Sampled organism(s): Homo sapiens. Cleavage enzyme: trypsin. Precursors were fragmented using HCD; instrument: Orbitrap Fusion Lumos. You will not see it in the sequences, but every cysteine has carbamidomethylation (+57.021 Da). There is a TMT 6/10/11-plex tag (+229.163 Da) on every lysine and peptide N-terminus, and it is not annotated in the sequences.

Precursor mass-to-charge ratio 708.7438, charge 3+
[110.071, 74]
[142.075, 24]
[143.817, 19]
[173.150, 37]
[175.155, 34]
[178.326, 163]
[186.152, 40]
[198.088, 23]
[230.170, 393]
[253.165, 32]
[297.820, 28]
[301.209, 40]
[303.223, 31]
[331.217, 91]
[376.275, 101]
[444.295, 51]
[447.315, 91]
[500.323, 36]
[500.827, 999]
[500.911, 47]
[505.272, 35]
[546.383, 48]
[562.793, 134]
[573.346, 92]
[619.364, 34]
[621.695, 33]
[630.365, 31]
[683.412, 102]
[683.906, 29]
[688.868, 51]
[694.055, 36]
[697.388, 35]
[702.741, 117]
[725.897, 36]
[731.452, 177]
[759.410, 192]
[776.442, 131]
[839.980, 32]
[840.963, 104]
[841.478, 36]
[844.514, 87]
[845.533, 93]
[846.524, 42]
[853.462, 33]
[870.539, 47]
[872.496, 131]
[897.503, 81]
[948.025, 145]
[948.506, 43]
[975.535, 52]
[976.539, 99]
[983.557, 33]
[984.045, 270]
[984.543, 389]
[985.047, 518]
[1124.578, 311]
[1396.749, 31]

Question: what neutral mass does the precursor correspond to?
A neutral mass of 2123.210 Da follows from (m/z − 1.00728) × 3.

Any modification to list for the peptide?
None.

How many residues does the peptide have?
Peptide length = 15 residues.

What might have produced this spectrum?
TLEGELHDLRGQVAK
Conf.: very strong

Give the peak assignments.
y1 376.275; y2 447.315; y3 546.383; y5 731.452; y7^2 500.827; y10^2 683.412; y12^2 776.442; y13^2 840.963; y14^2 897.503; b1 331.217; b2 444.295; b3 573.346; b4 630.365; b5 759.410; b6 872.496; b7^2 505.272; b8 1124.578; b8^2 562.793; b10^2 697.388; b11^2 725.897; y6-17 870.539; b10-17^2 688.868; a1 303.223; precursor-18^3 702.741; imm. H 110.071; intact tag 230.170

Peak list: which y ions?
y1, y2, y3, y5, y7, y10, y12, y13 and y14.

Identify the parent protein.
Prelamin-A/C (LMNA, P02545), residues 157 to 171.